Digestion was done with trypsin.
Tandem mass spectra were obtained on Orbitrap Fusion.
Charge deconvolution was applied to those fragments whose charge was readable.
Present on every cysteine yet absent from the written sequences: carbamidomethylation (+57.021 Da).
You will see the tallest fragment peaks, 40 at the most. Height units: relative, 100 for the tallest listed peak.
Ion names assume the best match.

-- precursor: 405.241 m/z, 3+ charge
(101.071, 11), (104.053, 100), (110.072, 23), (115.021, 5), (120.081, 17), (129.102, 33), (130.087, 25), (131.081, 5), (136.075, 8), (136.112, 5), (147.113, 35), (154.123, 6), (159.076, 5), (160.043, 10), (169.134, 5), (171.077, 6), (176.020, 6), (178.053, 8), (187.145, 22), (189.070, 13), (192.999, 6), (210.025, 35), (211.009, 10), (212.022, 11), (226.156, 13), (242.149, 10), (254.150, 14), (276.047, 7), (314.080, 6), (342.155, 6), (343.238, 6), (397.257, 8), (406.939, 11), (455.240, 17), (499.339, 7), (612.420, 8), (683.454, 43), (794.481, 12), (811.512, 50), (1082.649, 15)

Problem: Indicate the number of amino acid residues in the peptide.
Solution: 11 amino acid residues.

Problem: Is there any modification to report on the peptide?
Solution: No, there is none to report.

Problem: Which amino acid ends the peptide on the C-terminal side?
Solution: The residue is lysine (K).

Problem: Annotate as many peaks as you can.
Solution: 147.113 (y_1 +K); 343.238 (y_3 +PV); 499.339 (y_4 +R); 612.420 (y_5 +L); 683.454 (y_6 +A); 811.512 (y_7 +Q); 1082.649 (y_10 +GTI); 189.070 (b_2 +MG); 129.102 (y_1-H2O); 130.087 (y_1-NH3); 794.481 (y_7-NH3); 131.081 (internal GT-CO); 159.076 (internal GT); 242.149 (internal IQ); 101.071 (imm(Q)); 104.053 (imm(M))

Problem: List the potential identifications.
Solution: MGTIQALRPVK
Conf.: 0.99

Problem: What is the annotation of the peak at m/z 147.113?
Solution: The ion y_1 gives the peak at m/z 147.113; it corresponds to the last residue (K), charge 1+.

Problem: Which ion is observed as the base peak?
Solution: The peak at m/z 104.053 is the ion imm(M), which here means the immonium ion of methionine.

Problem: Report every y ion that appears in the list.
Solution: y1, y3, y4, y5, y6, y7 and y10.

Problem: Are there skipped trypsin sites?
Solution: Missed sites: 0.